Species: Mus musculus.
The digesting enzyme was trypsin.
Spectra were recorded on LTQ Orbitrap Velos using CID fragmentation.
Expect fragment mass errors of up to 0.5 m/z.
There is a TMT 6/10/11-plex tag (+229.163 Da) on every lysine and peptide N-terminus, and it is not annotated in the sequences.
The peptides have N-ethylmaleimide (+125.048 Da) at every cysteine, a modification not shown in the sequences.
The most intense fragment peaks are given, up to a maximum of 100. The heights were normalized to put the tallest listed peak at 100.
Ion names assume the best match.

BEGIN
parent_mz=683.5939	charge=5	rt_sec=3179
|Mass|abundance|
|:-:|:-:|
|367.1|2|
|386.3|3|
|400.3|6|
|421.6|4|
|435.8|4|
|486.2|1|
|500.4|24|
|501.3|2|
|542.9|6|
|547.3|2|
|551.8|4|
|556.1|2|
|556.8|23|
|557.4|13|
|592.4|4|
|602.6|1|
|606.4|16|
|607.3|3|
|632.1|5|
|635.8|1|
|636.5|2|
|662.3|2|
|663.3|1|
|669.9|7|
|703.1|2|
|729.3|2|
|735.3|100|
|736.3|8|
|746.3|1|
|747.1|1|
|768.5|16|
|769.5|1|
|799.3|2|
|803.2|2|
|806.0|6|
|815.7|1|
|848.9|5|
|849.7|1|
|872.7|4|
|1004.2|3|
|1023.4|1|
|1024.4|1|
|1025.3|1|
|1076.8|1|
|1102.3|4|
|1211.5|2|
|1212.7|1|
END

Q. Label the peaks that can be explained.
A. y5²⁺ 632.1, y8²⁺ 803.2, y12²⁺ 1004.2, y12³⁺ 669.9, y14²⁺ 1102.3, y14³⁺ 735.3, y15³⁺ 768.5, y17³⁺ 848.9, y18³⁺ 872.7, b4²⁺ 400.3, b5²⁺ 435.8, b6²⁺ 500.4, b7²⁺ 556.8, b8 1211.5, b8²⁺ 606.4, b8 13C 1212.7

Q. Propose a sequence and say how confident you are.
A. GCFHAEIVPVTTTVLNDKGDKK (prob. 0.99)

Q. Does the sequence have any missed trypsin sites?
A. Uncut after K18 and K21; total 2.